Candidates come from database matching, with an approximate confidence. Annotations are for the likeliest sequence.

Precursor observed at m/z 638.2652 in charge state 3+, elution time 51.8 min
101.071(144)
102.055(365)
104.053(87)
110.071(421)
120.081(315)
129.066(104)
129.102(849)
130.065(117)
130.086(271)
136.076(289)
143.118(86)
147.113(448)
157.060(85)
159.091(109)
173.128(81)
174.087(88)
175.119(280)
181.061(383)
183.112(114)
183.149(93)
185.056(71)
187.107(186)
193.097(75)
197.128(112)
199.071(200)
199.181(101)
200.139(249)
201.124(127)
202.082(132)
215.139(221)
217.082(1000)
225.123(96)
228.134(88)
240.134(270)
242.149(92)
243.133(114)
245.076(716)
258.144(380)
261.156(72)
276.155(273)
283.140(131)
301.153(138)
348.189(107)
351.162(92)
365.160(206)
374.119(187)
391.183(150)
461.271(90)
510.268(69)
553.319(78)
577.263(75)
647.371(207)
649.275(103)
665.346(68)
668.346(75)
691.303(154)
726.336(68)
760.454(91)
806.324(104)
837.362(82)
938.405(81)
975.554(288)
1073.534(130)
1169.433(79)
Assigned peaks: 147.113 -> y1 +K; 276.155 -> y2 +E; 391.183 -> y3 +D; 577.263 -> y4 +W; 691.303 -> y5 +N; 806.324 -> y6 +D; 1169.433 -> y9 +DTM[+15.9949]; 649.275 -> y10²⁺ +K; 245.076 -> b2 +DE; 374.119 -> b3 +E; 129.102 -> y1-H2O; 130.086 -> y1-NH3; 258.144 -> y2-H2O; 726.336 -> b6-H2O; 217.082 -> a2; 102.055 -> imm E; 104.053 -> imm M; 159.091 -> imm W
Peptide matches:
- DEELEKDTM[+15.9949]DNWDEK | 0.99
PTMs: oxidation on M9; Calculated monoisotopic mass: 1911.7680 Da; Mass error: +3.0 ppm; Backbone bonds with an ion: 10 of 14; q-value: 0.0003; Source protein: Zinc finger CCCH domain-containing protein 15 (ZC3H15, Q8WU90); Order not shown by the fragments: D1-E2, L4-E5, D7-M9

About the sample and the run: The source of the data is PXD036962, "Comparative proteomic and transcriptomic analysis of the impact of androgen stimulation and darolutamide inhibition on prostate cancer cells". Sample source (organism): Homo sapiens. Sample details: strain: VCaP; material: prostate cancer cell line. Digestion protease: trypsin. MS/MS on Q Exactive Plus, fragmentation by HCD.